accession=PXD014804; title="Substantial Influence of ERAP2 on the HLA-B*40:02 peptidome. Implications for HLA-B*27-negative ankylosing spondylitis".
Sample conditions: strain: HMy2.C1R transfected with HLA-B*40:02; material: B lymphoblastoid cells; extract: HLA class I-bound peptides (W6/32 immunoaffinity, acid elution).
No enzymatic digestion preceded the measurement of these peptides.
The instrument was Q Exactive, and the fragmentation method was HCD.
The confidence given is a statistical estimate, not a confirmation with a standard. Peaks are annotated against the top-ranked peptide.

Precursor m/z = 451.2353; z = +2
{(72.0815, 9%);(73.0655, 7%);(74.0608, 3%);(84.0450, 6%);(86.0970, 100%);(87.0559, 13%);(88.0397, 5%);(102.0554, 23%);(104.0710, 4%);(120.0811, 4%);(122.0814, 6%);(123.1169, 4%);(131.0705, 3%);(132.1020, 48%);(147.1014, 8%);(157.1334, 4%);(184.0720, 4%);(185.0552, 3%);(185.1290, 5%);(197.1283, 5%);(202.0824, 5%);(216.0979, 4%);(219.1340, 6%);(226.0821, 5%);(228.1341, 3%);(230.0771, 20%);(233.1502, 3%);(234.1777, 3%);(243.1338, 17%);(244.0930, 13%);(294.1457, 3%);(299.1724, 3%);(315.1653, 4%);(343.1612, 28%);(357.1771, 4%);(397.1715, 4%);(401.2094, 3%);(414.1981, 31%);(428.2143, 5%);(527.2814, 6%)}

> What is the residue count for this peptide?
It has 8 residues.

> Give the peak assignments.
132.1020 is y1+ | 230.0771 is b2+ | 343.1612 is b3+ | 414.1981 is b4+ | 527.2814 is b5+ | 243.1338 is y2-H2O+ | 357.1771 is y3-H2O+ | 397.1715 is b4-NH3+ | 87.0559 is a1+ | 202.0824 is a2+ | 315.1653 is a3+ | 157.1334 is internal-IA-CO | 185.1290 is internal-IA | 216.0979 is internal-NE-CO | 226.0821 is internal-NE-H2O | 228.1341 is internal-IN | 244.0930 is internal-NE | 299.1724 is internal-AIN | 428.2143 is internal-AINE | 84.0450 is E-H2O immonium | 86.0970 is L/I immonium | 88.0397 is D immonium | 102.0554 is E immonium

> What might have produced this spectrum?
NDIAINEL (firm)